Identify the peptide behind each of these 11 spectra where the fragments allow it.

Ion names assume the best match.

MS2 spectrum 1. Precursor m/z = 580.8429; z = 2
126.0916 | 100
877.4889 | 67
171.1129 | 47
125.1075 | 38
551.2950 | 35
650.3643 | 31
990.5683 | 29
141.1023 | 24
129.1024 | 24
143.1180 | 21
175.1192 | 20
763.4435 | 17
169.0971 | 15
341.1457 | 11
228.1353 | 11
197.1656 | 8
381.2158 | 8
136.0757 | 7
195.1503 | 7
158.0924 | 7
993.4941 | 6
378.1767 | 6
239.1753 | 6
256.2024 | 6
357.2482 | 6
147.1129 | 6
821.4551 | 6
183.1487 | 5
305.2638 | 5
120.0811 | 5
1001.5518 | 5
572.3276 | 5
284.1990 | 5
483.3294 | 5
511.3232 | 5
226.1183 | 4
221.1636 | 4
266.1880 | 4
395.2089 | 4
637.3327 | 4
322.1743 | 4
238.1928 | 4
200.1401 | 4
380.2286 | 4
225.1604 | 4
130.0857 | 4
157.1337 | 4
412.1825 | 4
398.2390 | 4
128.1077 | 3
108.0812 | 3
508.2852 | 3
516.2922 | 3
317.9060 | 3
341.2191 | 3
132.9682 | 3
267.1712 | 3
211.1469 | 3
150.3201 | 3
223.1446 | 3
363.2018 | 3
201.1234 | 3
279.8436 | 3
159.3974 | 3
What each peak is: 175.1192 is y1, 395.2089 is y3, 551.2950 is y5, 650.3643 is y6, 763.4435 is y7, 877.4889 is y8, 990.5683 is y9, 171.1129 is b1, 284.1990 is b2, 398.2390 is b3, 511.3232 is b4, 158.0924 is y1-17, 378.1767 is y3-17, 266.1880 is b2-18, 267.1712 is b2-17, 380.2286 is b3-18, 381.2158 is b3-17, 143.1180 is a1, 256.2024 is a2, 483.3294 is a4, 572.3276 is prec-17^2, 200.1401 is int LN-28, 228.1353 is int LN, 341.2191 is int LNL, 136.0757 is Imm-Y
Putative peptide: (+42.01)-KLNLVGVGYR 90%
Modifications: acetylation on the N-terminus; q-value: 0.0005; Measured neutral mass: 1159.671 Da

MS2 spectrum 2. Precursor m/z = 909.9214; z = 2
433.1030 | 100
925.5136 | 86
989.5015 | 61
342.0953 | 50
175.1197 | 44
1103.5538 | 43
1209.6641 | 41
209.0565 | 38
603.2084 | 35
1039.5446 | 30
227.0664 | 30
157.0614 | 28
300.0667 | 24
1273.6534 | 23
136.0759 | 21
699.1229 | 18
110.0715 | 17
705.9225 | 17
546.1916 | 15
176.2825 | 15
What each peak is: 175.1197 is y1, 989.5015 is y9, 1103.5538 is y10, 1273.6534 is y12, 433.1030 is b3, 546.1916 is b4, 603.2084 is b5, 925.5136 is y9-64, 1209.6641 is y12-64, 300.0667 is b2-18
Putative peptide: (+42.01)-DC(+57.02)DLGLNPATM(+15.99)GEVIR 40%
Measured neutral mass: 1817.828 Da

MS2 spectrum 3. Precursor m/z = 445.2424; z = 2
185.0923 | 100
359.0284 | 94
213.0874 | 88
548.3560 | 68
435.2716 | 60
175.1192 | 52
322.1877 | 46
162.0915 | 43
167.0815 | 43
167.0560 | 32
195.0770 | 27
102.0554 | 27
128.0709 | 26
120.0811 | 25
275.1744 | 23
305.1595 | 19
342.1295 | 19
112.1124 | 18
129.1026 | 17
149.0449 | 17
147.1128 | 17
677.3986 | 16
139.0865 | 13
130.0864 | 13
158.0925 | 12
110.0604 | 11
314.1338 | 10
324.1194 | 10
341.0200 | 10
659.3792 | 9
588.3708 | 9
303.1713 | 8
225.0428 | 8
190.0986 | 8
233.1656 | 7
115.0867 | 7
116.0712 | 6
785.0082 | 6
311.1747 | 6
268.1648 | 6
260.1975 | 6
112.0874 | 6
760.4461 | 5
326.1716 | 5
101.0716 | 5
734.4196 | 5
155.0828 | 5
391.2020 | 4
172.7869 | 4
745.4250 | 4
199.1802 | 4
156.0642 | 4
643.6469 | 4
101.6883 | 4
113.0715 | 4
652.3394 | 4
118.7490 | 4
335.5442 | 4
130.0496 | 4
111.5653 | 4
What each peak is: 175.1192 is y1, 322.1877 is y2, 435.2716 is y3, 548.3560 is y4, 677.3986 is y5, 734.4196 is y6, 156.0642 is b1, 213.0874 is b2, 342.1295 is b3, 158.0925 is y1-17, 305.1595 is y2-17, 195.0770 is b2-18, 324.1194 is b3-18, 128.0709 is a1, 185.0923 is a2, 314.1338 is a3, 102.0554 is Imm-E, 112.0874 is Imm-R-17, 120.0811 is Imm-F
Putative peptide: (+26.02)-EGELIFR 90%
Modifications: an acetaldehyde adduct on the N-terminus; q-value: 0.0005; Measured neutral mass: 888.470 Da

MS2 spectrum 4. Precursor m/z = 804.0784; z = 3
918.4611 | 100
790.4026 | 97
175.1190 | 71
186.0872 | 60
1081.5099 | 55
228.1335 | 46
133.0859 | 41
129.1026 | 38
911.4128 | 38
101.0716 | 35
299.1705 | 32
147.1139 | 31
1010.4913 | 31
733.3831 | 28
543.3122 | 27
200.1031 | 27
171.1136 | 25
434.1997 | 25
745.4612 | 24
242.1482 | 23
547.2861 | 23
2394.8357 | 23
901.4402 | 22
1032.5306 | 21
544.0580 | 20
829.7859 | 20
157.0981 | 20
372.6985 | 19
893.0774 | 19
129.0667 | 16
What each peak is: none
Putative peptide: no reliable match
Measured neutral mass: 2409.213 Da

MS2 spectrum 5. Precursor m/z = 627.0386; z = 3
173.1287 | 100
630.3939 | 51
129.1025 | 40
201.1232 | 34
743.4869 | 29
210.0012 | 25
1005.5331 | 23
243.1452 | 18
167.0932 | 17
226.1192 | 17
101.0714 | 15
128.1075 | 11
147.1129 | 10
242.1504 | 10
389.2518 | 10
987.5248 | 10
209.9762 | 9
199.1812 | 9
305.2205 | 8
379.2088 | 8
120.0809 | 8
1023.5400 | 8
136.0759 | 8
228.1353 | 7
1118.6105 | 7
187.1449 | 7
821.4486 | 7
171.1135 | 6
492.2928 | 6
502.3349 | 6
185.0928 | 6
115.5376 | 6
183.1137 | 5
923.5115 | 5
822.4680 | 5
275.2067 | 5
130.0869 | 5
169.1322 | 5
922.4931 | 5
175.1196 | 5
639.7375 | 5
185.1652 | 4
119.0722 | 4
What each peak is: 147.1129 is y1, 275.2067 is y2, 389.2518 is y3, 502.3349 is y4, 630.3939 is y6, 743.4869 is y7, 201.1232 is b2, 821.4486 is b7, 922.4931 is b8, 1023.5400 is b9, 129.1025 is y1-18, 130.0869 is y1-17, 183.1137 is b2-18, 1005.5331 is b9-18, 1118.6105 is b10-18, 173.1287 is a2, 171.1135 is int IG, 228.1353 is int LN, 242.1504 is int IGA, 243.1452 is int NK, 379.2088 is int LAH(+57.02), 492.2928 is int LAH(+57.02)L
Putative peptide: TVLAH(+57.02)LETTIIGALNKK 45%; else TVLAHLE(+57.02)TTIIGALNKK 25%
The doubt is over which residue is modified.
Measured neutral mass: 1878.094 Da

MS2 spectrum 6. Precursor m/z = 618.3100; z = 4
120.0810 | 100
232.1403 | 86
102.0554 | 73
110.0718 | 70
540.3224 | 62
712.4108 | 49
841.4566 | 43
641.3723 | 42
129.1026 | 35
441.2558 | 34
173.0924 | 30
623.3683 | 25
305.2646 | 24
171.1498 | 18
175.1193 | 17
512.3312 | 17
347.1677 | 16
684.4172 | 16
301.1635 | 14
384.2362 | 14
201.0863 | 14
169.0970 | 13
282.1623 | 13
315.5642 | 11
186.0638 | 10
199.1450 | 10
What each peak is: 175.1193 is y1, 232.1403 is y2, 347.1677 is y3, 384.2362 is b3, 441.2558 is b4, 540.3224 is b5, 641.3723 is b6, 712.4108 is b7, 841.4566 is b8, 120.0810 is b2-17^2, 623.3683 is b6-18, 512.3312 is a5, 684.4172 is a7, 173.0924 is int TA, 201.0863 is int AE, 102.0554 is Imm-E, 110.0718 is Imm-H
Putative peptide: RVQGVTAESGGFTIHPNTDRN(+0.98)GR 90%
Modifications: deamidation on N21; Measured neutral mass: 2469.211 Da

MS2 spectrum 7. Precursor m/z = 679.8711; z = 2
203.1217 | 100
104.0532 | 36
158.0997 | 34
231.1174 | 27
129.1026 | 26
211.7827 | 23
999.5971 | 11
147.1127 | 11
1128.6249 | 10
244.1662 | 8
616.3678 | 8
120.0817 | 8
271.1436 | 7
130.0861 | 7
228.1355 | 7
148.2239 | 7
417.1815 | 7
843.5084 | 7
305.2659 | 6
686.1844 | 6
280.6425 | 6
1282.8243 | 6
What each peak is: 147.1127 is y1, 616.3678 is y6, 843.5084 is y8, 999.5971 is y10, 1128.6249 is y11, 231.1174 is b2, 417.1815 is b4, 129.1026 is y1-18, 130.0861 is y1-17, 203.1217 is a2, 228.1355 is int NI, 104.0532 is Imm-M
Putative peptide: MVEGVNILAN(+0.98)AVK 85%; else MVEGVN(+0.98)ILANAVK 5%
The doubt is over which residue is modified.
Modifications: deamidation on N10; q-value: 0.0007; Measured neutral mass: 1357.728 Da

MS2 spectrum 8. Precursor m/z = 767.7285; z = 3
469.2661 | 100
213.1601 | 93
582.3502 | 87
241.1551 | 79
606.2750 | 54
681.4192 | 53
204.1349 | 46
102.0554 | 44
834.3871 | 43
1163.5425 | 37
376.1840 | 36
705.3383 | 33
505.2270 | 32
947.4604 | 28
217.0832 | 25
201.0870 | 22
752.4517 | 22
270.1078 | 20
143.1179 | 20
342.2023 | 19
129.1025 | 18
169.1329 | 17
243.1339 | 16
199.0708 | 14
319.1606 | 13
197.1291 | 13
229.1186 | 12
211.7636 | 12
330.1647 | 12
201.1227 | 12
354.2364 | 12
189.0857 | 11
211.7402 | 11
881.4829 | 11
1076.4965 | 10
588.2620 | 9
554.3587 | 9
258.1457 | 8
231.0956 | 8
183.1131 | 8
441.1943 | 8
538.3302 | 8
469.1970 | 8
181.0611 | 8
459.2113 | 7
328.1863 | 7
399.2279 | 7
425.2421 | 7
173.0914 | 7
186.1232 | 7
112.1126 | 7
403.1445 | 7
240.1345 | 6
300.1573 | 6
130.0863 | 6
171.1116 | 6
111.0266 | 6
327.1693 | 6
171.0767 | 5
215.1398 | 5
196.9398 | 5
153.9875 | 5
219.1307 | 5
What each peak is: 204.1349 is y2, 319.1606 is y3, 376.1840 is y4, 505.2270 is y5, 606.2750 is y6, 705.3383 is y7, 834.3871 is y8, 947.4604 is y9, 1076.4965 is y10, 1163.5425 is y11, 241.1551 is b2, 354.2364 is b3, 469.2661 is b4, 582.3502 is b5, 681.4192 is b6, 752.4517 is b7, 129.1025 is y1-18, 130.0863 is y1-17, 186.1232 is y2-18, 588.2620 is y6-18, 213.1601 is a2, 554.3587 is a5, 143.1179 is int VA-28, 171.1116 is int VA, 173.0914 is int AE-28, 183.1131 is int IS-18, 189.0857 is int ES-28, 199.0708 is int ES-18, 201.0870 is int AE, 201.1227 is int IS, 215.1398 is int EL-28, 217.0832 is int ES, 229.1186 is int ID, 231.0956 is int TE, 240.1345 is int SGI-18, 243.1339 is int EL, 258.1457 is int SGI, 300.1573 is int VAE, 328.1863 is int DLV, 330.1647 is int ISE, 342.2023 is int LID, 403.1445 is int TEGD, 459.2113 is int SELE, 102.0554 is Imm-E
Putative peptide: (+26.02)-TLIDLVAESGISELEVTEGDGK 85%
Modifications: an acetaldehyde adduct on the N-terminus; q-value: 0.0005; Measured neutral mass: 2300.164 Da

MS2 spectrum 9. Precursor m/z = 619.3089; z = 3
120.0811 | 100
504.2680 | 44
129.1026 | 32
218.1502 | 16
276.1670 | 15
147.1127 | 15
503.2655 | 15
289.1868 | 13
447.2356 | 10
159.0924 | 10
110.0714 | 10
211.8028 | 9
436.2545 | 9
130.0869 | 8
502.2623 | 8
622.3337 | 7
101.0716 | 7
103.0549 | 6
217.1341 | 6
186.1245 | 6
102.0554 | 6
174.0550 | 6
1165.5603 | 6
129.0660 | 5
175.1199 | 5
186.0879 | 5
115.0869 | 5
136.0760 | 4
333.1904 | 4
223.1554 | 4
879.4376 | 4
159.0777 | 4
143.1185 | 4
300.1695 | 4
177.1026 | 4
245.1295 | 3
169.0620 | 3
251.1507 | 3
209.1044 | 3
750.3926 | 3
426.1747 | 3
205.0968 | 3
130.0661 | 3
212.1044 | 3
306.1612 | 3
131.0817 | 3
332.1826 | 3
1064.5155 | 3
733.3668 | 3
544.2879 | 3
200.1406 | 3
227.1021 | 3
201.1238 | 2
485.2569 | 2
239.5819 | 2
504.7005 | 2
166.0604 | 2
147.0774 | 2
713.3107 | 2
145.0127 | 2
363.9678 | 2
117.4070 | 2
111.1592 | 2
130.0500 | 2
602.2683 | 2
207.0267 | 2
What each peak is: 147.1127 is y1, 218.1502 is y2, 289.1868 is y3, 436.2545 is y4, 622.3337 is y5, 750.3926 is y6, 879.4376 is y7, 1064.5155 is y9, 1165.5603 is y10, 205.0968 is b2, 333.1904 is b3, 447.2356 is b4, 544.2879 is b5, 129.1026 is y1-18, 130.0869 is y1-17, 200.1406 is y2-18, 201.1238 is y2-17, 733.3668 is y6-17, 177.1026 is a2, 131.0817 is int TG-28, 159.0777 is int TG, 186.0879 is int GQ, 186.1245 is int GK, 212.1044 is int NP, 217.1341 is int PF-28, 245.1295 is int PF, 101.0716 is Imm-Q, 102.0554 is Imm-E, 120.0811 is Imm-F, 159.0924 is Imm-W
Putative peptide: FGKNPFTGQEQWFAAK 99%
Modifications: none; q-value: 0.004; Measured neutral mass: 1854.905 Da

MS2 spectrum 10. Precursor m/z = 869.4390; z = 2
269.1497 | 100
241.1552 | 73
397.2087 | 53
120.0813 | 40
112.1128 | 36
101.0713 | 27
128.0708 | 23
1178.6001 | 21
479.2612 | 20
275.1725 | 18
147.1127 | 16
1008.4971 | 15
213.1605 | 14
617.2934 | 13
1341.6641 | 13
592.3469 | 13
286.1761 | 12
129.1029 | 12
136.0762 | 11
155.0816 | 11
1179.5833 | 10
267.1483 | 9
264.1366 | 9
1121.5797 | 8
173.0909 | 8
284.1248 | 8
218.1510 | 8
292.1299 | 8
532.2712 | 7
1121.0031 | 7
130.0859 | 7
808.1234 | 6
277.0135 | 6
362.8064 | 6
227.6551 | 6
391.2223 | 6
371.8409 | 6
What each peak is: 147.1127 is y1, 218.1510 is y2, 275.1725 is y3, 479.2612 is y5, 592.3469 is y6, 1008.4971 is y10, 1121.5797 is y11, 1178.6001 is y12, 1341.6641 is y13, 269.1497 is b2, 397.2087 is b3, 617.2934 is b5, 129.1029 is y1-18, 130.0859 is y1-17, 112.1128 is a1, 241.1552 is a2, 155.0816 is int TA-18, 173.0909 is int TA, 264.1366 is int QY-28, 286.1761 is int LTA, 292.1299 is int QY, 101.0713 is Imm-Q, 120.0813 is Imm-F, 136.0762 is Imm-Y
Putative peptide: (+26.02)-IEQYGLTAEDLGFGAK 85%
Modifications: an acetaldehyde adduct on the N-terminus; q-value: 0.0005; Measured neutral mass: 1736.863 Da

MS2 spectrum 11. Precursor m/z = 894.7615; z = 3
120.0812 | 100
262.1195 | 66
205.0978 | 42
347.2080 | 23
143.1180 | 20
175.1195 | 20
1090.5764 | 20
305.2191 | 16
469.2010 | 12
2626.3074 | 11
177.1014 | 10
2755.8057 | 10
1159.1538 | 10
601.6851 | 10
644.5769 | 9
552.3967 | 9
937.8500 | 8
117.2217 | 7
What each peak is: 175.1195 is y1, 1090.5764 is y10, 205.0978 is b2, 262.1195 is b3, 177.1014 is a2, 120.0812 is Imm-F
Putative peptide: FGGLTASAFYSFNNN(+0.98)GQEVAGAFRR 50%
Measured neutral mass: 2681.263 Da

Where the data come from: Sampled organism(s): Cupriavidus necator H16. Enzymatic digestion was performed using trypsin. Spectra from Q Exactive HF. Fragments with a clear isotope pattern were recalculated as singly charged ions.